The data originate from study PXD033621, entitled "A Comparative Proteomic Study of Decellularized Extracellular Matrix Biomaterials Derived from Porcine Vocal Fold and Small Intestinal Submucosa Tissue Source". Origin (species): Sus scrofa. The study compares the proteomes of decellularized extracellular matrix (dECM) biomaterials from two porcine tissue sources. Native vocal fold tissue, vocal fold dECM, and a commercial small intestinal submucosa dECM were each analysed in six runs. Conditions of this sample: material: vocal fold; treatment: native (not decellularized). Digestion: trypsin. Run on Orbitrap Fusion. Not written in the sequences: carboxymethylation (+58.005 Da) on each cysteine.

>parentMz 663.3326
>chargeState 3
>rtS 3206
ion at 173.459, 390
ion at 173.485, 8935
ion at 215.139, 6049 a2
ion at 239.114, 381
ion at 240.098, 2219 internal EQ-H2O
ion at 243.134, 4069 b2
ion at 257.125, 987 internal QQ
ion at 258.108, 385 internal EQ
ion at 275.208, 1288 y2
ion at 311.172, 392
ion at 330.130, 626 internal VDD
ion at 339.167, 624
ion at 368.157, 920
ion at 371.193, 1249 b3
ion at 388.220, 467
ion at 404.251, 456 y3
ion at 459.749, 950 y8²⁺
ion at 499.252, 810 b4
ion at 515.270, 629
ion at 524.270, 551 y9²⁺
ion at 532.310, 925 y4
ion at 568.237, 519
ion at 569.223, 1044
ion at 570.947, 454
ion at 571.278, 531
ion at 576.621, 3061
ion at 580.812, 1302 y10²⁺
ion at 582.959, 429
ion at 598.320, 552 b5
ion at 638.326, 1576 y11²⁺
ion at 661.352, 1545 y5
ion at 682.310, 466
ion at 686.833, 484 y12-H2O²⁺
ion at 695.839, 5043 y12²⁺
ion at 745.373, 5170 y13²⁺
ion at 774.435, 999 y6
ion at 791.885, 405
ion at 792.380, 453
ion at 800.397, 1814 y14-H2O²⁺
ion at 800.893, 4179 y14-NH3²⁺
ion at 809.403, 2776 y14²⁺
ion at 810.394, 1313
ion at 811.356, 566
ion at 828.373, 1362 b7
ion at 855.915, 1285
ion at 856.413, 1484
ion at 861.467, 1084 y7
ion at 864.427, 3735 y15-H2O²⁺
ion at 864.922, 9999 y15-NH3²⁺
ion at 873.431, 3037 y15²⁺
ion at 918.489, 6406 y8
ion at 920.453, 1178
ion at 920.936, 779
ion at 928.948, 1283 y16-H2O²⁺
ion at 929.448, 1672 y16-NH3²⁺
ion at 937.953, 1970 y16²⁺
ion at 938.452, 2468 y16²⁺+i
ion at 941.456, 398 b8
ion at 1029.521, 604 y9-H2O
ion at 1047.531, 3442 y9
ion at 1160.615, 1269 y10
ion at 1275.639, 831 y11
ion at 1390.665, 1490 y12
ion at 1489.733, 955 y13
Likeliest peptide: LEQQVDDLEGSLEQEKK, 0.99
Elemental formula: C83H138N22O34 | Precursor error: +0.7 ppm | Bond coverage: 15 of 16 | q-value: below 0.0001 | Neutral mass: 1986.976 Da